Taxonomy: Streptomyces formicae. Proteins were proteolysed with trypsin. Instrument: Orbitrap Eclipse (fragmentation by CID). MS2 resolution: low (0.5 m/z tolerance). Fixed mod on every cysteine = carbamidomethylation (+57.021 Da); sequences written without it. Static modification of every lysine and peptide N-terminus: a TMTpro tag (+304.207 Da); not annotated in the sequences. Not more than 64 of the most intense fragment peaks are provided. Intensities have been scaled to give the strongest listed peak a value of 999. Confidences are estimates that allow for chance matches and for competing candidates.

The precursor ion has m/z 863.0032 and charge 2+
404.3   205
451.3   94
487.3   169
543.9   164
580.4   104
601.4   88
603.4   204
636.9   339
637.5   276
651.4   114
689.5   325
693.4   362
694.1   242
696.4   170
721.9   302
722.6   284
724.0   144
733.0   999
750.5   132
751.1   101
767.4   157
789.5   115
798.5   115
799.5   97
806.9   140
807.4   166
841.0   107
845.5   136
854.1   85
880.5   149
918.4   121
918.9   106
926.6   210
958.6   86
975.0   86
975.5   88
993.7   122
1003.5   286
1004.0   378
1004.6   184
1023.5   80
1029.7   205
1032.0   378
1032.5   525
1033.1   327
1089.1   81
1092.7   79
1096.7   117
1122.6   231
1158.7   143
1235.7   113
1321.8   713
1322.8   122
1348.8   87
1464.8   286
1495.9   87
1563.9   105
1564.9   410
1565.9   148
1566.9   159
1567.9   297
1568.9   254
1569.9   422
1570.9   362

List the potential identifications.
VYEALLELITTR (prob. 0.90)

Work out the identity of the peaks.
404.3: b1, 603.4: y5, 696.4: b3, 767.4: b4, 845.5: y7, 854.1: parent-18^2, 880.5: b5, 958.6: y8, 993.7: b6, 1029.7: y9, 1122.6: b7, 1158.7: y10, 1235.7: b8, 1321.8: y11, 1322.8: y11 isotope, 1348.8: b9

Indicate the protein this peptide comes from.
Putative regulator PutR for proline utilization, GntR family (KY5_6923, A0A291QJQ0), residues 24 to 35 (other genes whose proteins hold it: 1).

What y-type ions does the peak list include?
y5, y7, y8, y9, y10 and y11.

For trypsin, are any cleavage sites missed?
No site was missed.

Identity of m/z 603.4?
What appears at m/z 603.4 is y5, namely the last 5 residues (LITTR), charge 1+.